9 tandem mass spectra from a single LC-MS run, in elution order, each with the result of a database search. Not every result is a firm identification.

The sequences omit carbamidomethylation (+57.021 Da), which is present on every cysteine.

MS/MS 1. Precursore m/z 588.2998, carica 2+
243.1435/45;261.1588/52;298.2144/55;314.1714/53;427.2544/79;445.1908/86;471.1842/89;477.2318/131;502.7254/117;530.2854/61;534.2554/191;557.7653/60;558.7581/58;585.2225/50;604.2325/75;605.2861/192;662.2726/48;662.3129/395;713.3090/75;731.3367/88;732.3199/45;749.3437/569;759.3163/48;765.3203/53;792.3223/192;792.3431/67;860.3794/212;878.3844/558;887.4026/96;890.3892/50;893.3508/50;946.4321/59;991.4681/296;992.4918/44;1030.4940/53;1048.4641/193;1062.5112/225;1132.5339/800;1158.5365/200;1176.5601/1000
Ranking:
* LALEMQDEVK (confidence 0.70)
Fragment assignments: 749.3437 -> y6, 878.3844 -> y7 +E, 991.4681 -> y8 +L, 1062.5112 -> y9 +A, 298.2144 -> b3 +LAL, 427.2544 -> b4 +E, 731.3367 -> y6-H2O, 732.3199 -> y6-NH3, 860.3794 -> y7-H2O, 314.1714 -> int. ALE

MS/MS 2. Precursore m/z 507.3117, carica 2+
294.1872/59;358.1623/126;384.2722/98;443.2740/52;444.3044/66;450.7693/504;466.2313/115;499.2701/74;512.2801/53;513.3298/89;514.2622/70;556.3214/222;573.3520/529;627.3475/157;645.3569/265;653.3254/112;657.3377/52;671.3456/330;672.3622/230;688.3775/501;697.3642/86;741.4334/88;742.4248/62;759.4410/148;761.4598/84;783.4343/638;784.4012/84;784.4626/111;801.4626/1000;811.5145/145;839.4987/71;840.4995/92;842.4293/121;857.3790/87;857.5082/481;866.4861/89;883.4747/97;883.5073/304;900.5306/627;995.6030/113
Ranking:
* IVIDEIRR (confidence 0.95)
Molecular formula: C44H80N14O13
Precursor error: +5.8 ppm
Matched intensity: 53%
Protein's organism: Plasmodium berghei
Fragment assignments: 444.3044 -> y3 +IRR, 573.3520 -> y4 +E, 688.3775 -> y5 +D, 801.4626 -> y6 +I, 900.5306 -> y7 +V, 450.7693 -> y7 2+, 839.4987 -> b7, 556.3214 -> y4-NH3, 671.3456 -> y5-NH3, 883.5073 -> y7-NH3, 358.1623 -> int. IDE, 514.2622 -> int. DEIR

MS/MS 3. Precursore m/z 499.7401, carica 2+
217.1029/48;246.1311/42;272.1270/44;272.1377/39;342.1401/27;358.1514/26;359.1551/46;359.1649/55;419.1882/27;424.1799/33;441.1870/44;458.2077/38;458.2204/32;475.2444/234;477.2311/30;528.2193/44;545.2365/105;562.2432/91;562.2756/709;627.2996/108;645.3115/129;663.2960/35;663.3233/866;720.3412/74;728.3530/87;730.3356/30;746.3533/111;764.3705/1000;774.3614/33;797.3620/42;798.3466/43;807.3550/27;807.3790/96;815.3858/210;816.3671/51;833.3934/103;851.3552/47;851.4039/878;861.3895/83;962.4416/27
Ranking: no confident match

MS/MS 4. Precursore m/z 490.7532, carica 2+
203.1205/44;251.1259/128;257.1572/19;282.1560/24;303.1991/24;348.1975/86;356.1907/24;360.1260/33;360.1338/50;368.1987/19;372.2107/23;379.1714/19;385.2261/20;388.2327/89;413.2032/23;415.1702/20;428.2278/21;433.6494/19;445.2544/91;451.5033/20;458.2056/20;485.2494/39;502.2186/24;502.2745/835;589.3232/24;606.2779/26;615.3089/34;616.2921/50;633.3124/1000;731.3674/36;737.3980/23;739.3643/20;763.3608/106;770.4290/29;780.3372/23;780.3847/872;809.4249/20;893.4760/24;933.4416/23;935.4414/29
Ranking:
* SLFMGGNVR (confidence 0.98)
Molecular formula: C42H69N13O12S
Precursor error: +0.9 ppm
Matched intensity: 81%
Fragment assignments: 388.2327 -> y3 +NVR, 445.2544 -> y4 +G, 502.2745 -> y5 +G, 633.3124 -> y6 +M, 780.3847 -> y7 +F, 893.4760 -> y8 +L, 348.1975 -> b3 +SLF, 257.1572 -> y2-NH3, 428.2278 -> y4-NH3, 485.2494 -> y5-NH3, 616.2921 -> y6-NH3, 763.3608 -> y7-NH3, 360.1338 -> int. MGGN

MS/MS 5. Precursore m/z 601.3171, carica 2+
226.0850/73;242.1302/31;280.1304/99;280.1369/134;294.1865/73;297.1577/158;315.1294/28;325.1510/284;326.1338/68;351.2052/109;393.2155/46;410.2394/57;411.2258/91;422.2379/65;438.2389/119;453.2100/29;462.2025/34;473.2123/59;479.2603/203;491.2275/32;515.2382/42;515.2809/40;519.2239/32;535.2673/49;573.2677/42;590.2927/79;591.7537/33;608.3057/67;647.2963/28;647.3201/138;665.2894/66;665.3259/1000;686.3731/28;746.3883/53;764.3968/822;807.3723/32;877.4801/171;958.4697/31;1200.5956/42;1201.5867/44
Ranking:
* [-17.0265]-QNVLNNIEFK (confidence 0.60)
Fragment assignments: 294.1865 -> y2 +FK, 764.3968 -> y6, 877.4801 -> y7 +L, 226.0850 -> b2 +[-17.0265]-QN, 325.1510 -> b3 +V, 438.2389 -> b4 +L, 746.3883 -> y6-H2O, 297.1577 -> a3, 410.2394 -> a4

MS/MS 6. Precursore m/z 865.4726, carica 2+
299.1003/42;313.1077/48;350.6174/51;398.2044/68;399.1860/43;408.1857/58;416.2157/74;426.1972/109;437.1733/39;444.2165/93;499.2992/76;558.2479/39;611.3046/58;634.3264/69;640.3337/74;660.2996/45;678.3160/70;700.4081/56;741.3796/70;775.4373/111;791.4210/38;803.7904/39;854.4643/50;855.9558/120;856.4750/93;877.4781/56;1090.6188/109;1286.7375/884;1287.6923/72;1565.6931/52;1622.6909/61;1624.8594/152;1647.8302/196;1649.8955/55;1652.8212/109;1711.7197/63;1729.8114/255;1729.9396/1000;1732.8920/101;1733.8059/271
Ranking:
* EGGSIPVTLTLQQTTGK (confidence 0.90)
Molecular formula: C74H128N20O27
Precursor error: +2.8 ppm
Matched intensity: 54%
Fragment assignments: 775.4373 -> y7, 1090.6188 -> y10 +TLT, 1286.7375 -> y12 +PV, 700.4081 -> y13 2+ +I, 444.2165 -> b5, 640.3337 -> b7 +PV, 741.3796 -> b8 +T, 854.4643 -> b9 +L, 426.1972 -> b5-H2O, 416.2157 -> a5, 856.4750 -> precursor-H2O 2+, 1729.9396 -> precursor

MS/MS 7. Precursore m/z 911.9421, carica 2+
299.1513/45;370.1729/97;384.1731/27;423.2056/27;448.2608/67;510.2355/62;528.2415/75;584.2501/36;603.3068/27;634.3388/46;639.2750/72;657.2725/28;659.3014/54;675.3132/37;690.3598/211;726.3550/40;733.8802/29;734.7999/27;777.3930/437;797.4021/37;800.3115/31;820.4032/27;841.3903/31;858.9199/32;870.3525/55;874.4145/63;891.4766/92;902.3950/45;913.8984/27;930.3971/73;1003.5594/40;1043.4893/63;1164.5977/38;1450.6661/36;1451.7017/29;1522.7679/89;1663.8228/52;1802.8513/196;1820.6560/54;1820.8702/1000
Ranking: no peptide assigned

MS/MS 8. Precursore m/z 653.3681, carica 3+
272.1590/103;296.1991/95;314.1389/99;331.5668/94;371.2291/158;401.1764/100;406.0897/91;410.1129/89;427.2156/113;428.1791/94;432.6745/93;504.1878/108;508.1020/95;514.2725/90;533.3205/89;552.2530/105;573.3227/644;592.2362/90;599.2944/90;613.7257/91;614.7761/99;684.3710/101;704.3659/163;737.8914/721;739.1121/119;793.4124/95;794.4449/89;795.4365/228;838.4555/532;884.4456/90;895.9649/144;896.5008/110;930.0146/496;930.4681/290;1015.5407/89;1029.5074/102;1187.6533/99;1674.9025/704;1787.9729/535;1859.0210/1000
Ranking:
* VALSIPRPPPPEMPESLK (confidence 0.90)
Molecular formula: C89H148N22O25S
Precursor error: +6.0 ppm
Matched intensity: 61%
Fragment assignments: 573.3227 -> y5, 704.3659 -> y6 +M, 930.4681 -> y8 +PE, 737.8914 -> y13 2+, 794.4449 -> y14 2+ +I, 1674.9025 -> y15 +S, 1787.9729 -> y16 +L, 1859.0210 -> y17 +A, 930.0146 -> y17 2+, 371.2291 -> b4, 684.3710 -> b13-H2O 2+, 272.1590 -> int. ALS, 552.2530 -> int. PPPEM

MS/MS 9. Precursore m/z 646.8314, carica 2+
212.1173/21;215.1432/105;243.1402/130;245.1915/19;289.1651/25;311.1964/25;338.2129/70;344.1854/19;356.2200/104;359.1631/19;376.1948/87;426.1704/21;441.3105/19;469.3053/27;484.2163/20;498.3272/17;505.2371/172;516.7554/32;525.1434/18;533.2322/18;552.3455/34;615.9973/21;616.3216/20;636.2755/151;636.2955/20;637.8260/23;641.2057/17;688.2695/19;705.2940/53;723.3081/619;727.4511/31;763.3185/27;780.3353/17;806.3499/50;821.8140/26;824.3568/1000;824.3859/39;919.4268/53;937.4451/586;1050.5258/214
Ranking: no confident match

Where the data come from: Protein digestion was performed with trypsin. The mass spectrometer used for acquisition was timsTOF Pro.